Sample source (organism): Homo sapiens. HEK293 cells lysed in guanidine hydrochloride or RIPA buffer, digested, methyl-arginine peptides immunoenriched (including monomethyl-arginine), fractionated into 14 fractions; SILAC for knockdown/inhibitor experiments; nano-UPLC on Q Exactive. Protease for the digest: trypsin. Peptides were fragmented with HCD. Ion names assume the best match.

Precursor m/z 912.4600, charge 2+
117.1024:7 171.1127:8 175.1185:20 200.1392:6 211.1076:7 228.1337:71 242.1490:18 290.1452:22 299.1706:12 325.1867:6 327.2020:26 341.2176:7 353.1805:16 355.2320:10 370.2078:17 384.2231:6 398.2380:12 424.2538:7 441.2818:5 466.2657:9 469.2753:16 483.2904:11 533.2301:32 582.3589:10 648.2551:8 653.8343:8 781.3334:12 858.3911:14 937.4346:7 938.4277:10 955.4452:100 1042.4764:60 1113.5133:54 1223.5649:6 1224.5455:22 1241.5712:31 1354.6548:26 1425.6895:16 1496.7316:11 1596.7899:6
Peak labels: 175.1185 (y1 +R) | 290.1452 (y2 +D) | 533.2301 (y4 +QD) | 648.2551 (y5 +D) | 858.3911 (y7 +PL) | 955.4452 (y8 +P) | 1042.4764 (y9 +S) | 1113.5133 (y10 +A) | 1241.5712 (y11 +Q) | 1354.6548 (y12 +L) | 1425.6895 (y13 +A) | 1496.7316 (y14 +A) | 228.1337 (b2 +VQ) | 327.2020 (b3 +V) | 398.2380 (b4 +A) | 469.2753 (b5 +A) | 582.3589 (b6 +L) | 937.4346 (y8-H2O) | 1223.5649 (y11-H2O) | 1224.5455 (y11-NH3) | 211.1076 (b2-NH3) | 200.1392 (a2) | 441.2818 (a5) | 171.1127 (int(VA)) | 242.1490 (int(LQ)) | 299.1706 (int(QVA)) | 353.1805 (int(ASPP)) | 355.2320 (int(VAAL)) | 370.2078 (int(QVAA)) | 384.2231 (int(AALQ))
Best match: VQVAALQASPPLDQDDR picked at isotope +1 - probable
Mods: none | Formula: C77H127N23O28 | From protein: Tight junction protein 2 (TJP2, Q9UDY2) | Measured neutral mass: 1822.905 Da (M+1 peak) | Residues whose order the peaks leave open: V1-Q2, P11-L12, Q14-D15